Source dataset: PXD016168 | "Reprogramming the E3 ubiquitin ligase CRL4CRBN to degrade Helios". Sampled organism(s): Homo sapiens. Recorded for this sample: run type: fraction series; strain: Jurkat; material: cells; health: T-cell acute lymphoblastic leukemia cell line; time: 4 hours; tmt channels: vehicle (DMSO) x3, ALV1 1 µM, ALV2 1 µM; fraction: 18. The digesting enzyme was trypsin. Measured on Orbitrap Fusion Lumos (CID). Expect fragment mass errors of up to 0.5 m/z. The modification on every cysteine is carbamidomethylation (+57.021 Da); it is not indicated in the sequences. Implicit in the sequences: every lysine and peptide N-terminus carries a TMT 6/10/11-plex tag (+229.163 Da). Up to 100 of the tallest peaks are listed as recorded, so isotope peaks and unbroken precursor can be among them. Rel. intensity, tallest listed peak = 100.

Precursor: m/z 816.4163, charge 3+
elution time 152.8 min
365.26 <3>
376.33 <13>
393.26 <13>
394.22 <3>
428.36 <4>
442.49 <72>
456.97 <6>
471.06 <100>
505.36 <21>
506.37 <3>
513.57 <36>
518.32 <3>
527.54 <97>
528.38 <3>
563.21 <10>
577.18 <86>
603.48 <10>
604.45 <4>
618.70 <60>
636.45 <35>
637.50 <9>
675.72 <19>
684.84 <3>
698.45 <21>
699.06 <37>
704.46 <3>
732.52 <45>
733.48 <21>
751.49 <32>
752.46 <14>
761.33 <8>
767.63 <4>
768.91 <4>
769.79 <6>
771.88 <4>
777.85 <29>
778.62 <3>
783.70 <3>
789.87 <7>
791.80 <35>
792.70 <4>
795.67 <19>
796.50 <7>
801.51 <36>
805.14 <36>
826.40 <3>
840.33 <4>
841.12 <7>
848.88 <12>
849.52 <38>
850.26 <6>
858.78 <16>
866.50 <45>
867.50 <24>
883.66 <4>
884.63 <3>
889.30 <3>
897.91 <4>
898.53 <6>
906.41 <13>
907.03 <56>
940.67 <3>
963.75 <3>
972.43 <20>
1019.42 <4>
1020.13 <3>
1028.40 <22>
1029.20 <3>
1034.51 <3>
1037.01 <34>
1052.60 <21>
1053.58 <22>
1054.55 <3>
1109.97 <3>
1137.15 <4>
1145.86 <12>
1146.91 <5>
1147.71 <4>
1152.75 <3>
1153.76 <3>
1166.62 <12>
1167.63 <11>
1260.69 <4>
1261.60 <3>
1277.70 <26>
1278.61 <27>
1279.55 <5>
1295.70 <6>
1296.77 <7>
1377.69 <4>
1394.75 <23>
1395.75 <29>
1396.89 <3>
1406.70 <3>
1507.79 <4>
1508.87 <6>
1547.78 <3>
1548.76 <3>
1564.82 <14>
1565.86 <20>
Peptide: YPIEHGIIT(fo)NWDDMEK (confidence 90%)
PTMs: formylation on T9 | Mass error: +1.1 ppm | Share of listed intensity explained: 39% | Cleavages seen: 12 of 15 | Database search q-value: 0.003 | Observed mass: 2446.227 Da | Stretches of unproven order: P2-I3, G6-I8
What each peak is: 365.26: a1, 376.33: y1, 393.26: b1, 394.22: b1 iso1, 505.36: y2, 506.37: y2 iso1, 577.18: b8^2+, 603.48: b3, 604.45: b3 iso1, 636.45: y3, 637.50: y3 iso1, 698.45: b10^2+, 732.52: b4, 751.49: y4, 752.46: y4 iso1, 789.87: y11^2+, 791.80: b11^2+, 848.88: b12^2+, 858.78: y12^2+, 866.50: y5, 867.50: y5 iso1, 906.41: b13^2+, 972.43: b14^2+, 1028.40: y15^2+, 1034.51: y6-18, 1052.60: y6, 1152.75: b8, 1166.62: y7, 1167.63: y7 iso1, 1278.61: y8-17, 1279.55: y8-17 iso1, 1295.70: y8, 1395.75: b10, 1396.89: b10 iso1